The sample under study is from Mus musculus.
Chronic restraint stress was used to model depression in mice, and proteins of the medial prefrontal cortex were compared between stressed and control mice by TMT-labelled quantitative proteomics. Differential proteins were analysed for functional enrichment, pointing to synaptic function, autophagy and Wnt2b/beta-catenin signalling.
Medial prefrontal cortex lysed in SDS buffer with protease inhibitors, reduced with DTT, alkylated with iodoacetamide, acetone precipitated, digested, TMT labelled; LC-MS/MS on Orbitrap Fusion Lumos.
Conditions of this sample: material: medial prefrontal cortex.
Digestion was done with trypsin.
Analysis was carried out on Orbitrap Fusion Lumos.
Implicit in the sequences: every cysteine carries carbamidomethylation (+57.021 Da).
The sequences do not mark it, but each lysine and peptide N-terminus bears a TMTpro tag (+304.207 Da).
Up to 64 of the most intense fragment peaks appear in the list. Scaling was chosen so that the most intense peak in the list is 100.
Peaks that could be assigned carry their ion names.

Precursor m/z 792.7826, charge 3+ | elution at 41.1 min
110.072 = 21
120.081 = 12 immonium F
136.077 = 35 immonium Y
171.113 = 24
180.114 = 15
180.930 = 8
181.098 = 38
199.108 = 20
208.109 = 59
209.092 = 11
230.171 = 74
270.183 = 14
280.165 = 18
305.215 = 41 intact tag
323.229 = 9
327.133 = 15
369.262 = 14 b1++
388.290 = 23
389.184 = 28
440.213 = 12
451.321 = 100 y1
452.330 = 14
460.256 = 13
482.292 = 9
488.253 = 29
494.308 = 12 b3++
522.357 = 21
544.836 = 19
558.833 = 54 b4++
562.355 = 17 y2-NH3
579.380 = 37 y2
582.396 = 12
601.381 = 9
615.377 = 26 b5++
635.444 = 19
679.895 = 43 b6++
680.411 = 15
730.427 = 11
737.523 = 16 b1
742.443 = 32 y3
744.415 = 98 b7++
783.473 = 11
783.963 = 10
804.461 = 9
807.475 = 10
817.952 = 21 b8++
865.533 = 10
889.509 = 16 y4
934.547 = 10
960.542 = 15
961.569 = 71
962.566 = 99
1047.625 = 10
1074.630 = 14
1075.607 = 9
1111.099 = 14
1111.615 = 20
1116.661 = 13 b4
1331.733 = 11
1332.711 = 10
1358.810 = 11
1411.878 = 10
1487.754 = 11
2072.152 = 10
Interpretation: KYSEIEEFYQK 99%
Modifications: only the fixed ones
Calculated monoisotopic mass: 2375.3194 Da
Bond coverage: 9 of 10
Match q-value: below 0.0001
Protein's organism: Mus musculus
Residues whose order the peaks leave open: Y2-S3